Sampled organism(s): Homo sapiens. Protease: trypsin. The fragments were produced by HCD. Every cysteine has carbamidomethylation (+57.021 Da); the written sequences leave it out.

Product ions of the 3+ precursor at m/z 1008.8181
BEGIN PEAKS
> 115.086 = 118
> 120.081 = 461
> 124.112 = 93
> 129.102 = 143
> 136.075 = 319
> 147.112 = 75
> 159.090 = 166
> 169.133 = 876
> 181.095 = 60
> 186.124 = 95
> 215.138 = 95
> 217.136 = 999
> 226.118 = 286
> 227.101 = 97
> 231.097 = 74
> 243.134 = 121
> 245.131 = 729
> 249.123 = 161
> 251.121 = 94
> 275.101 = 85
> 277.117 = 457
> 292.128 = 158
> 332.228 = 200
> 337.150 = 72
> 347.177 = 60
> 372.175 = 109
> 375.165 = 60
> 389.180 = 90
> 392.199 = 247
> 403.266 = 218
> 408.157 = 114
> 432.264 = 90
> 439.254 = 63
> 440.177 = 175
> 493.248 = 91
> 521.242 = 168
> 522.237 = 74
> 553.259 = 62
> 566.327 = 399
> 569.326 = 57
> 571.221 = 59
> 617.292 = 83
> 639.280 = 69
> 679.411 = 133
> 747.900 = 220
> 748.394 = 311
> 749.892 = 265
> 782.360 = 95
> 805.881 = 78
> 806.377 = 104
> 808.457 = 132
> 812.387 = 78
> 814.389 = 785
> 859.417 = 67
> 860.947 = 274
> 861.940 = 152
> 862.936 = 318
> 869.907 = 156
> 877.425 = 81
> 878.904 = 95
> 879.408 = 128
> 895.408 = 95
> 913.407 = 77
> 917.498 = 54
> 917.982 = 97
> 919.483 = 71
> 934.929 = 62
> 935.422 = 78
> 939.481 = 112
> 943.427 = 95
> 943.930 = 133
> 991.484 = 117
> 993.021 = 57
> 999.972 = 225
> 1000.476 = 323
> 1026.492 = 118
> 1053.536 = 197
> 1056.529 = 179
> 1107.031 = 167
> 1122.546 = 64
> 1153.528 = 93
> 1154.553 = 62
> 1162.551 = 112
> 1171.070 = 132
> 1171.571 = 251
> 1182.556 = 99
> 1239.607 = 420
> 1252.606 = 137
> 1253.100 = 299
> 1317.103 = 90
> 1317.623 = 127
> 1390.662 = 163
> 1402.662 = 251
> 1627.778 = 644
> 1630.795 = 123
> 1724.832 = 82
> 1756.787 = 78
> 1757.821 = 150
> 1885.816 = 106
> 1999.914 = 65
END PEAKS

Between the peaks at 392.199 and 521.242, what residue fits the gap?
For a gap of 129.043, the match is glutamate (E), with residue mass 129.043.

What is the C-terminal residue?
Lysine, written K.

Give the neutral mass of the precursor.
Using (m/z − 1.00728) × 3, the mass is 3023.432 Da.

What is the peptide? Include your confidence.
LMFEYQTLLEEPQYGENMEIYAGKK
Probability: 99%

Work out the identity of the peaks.
a2	217.136
y14++	814.389
b2	245.131
y14	1627.778
immonium F	120.081
internal-FE	277.117
y11	1239.607
y5	566.327
y17++ M+1	1000.476
immonium Y	136.075
y21++ M+1	1253.100
internal-PQ	226.118
y20++ M+1	1171.571
y12	1402.662
b3	392.199
y17++	999.972
y4	403.266
y3	332.228
y9	1053.536
y18++	1056.529
internal-FEY	440.177
b4	521.242
y19++	1107.031
y23++	1390.662
internal-FE-CO	249.123
internal-YQ	292.128
y15-H2O++	869.907
y1-H2O	129.102
y21++	1252.606
y16++ M+1	943.930
y6	679.411
y20++	1171.070
y7	808.457
y15++ M+1	879.408
internal-LE	243.134
b8	1026.492
internal-MFE	408.157
y20-NH3++	1162.551
y8	939.481
internal-LEE	372.175
y14-NH3++ M+1	806.377
internal-EP	227.101
internal-GK	186.124
internal-TL	215.138
y16++	943.427
b7-H2O	895.408
y15++	878.904
a4	493.248
internal-PQY	389.180
y22++	1317.103
y16-NH3++ M+1	935.422
y14-NH3++	805.881
y15	1756.787
b7	913.407
y1	147.112
b9-NH3	1122.546
y16-NH3++	934.929
internal-MFEY	571.221

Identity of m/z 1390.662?
The ion at m/z 1390.662 is y23++, corresponding to the last 23 residues (FEYQTLLEEPQYGENMEIYAGKK), charge 2+.